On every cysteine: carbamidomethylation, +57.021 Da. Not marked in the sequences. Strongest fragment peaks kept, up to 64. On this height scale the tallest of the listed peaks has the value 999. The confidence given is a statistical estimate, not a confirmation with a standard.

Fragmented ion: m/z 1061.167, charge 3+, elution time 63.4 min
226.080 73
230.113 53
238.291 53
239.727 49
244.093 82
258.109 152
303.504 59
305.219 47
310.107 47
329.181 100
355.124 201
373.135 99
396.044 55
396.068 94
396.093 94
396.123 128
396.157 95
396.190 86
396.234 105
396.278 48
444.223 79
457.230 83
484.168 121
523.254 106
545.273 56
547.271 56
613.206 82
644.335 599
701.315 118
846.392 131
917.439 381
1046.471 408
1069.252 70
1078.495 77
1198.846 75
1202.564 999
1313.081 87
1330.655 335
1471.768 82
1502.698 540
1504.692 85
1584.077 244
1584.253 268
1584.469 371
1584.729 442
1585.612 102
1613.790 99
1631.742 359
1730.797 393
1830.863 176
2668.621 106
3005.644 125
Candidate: SLQENEEVEFFVVEGDKGVEASDVTGPDR [fairly confident]
Modifications: none
Calculated monoisotopic mass: 3180.4735 Da
Matched intensity: 59%
Observed mass: 3180.479 Da
Order not fixed by the main ion series: S1-Q3, E4-E6, E7-V12, G15-D16, G18-V19, S22-D23, G26-R29
Peak assignments: 226.080 [int EN-H2O], 230.113 [int QE-CO], 244.093 [int EN], 258.109 [int QE], 329.181 [b3+], 355.124 [int ENE-H2O], 373.135 [int ENE], 444.223 [y4+], 523.254 [int VEFF], 545.273 [y5+], 644.335 [y6+], 701.315 [b6+], 846.392 [y8+], 917.439 [y9+], 1046.471 [y10+], 1202.564 [y12+], 1330.655 [y13+], 1502.698 [y15+], 1631.742 [y16+], 1730.797 [y17+]

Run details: Species of origin: Schistosoma mansoni. Digestion: trypsin.